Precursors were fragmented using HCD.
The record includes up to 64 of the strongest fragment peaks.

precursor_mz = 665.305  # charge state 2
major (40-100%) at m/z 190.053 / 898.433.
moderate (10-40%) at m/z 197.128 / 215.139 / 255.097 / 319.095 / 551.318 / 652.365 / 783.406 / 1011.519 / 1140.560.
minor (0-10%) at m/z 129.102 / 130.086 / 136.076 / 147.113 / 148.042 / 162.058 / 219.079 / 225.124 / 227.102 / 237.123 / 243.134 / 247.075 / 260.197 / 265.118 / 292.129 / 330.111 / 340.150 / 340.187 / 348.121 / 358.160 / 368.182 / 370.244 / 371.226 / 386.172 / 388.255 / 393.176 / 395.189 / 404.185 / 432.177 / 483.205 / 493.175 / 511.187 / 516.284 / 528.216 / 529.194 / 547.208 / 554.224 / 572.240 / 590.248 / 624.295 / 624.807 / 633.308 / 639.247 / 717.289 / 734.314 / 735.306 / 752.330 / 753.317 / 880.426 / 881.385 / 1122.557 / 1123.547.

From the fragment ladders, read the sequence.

Since the precursor at m/z 665.305 has charge 2+, its neutral mass is 1328.595 Da.

y series, reading in from the C-terminus, initial value water plus a proton (19.018):
y1 147.113: +128.095 = K
y2 260.197: +113.084 = L/I
y3 388.255: +128.058 = Q
y4 551.318: +163.063 = Y
y5 652.365: +101.047 = T
y6 783.406: +131.041 = M
y7 898.433: +115.027 = D
y8 1011.519: +113.086 = L/I
y9 1140.560: +129.041 = E
Last y -> MH+ (whole peptide): 189.04 = M(+15.99) with the terminal +42.01

b series read N-terminus first; origin at a proton (1.007):
b1 190.053: +189.046 = M(+15.99) with the terminal +42.01
b2 319.095: +129.042 = E
b3 432.177: +113.082 = L/I
b4 547.208: +115.031 = D

So the match is (+42.01)-M(+15.99)EIDMTYQLK, and its mass works out to 1328.599 Da. These steps cannot tell L from I.

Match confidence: almost certain
Peak labels: y1 147.113, y2 260.197, y3 388.255, y4 551.318, y5 652.365, y6 783.406, y7 898.433, y8 1011.519, y9 1140.560, b1 190.053, b2 319.095, b3 432.177, b4 547.208, y1-18 129.102, y1-17 130.086, y3-18 370.244, y3-17 371.226, y7-18 880.426, y9-18 1122.557, b2-64 255.097, b3-64 368.182, b4-64 483.205, b4-18 529.194, a1 162.058, a3 404.185, precursor-64(2+) 633.308, int(EI-28) 215.139, int(DM-28) 219.079, int(EI-18) 225.124, int(TY-28) 237.123, int(EI) 243.134, int(DM) 247.075, int(TY) 265.118, int(YQ) 292.129, int(DMT-18) 330.111, int(EID-18) 340.150, int(DMT) 348.121, int(EID) 358.160, int(TYQ) 393.176, int(DMTY) 511.187, Y immonium 136.076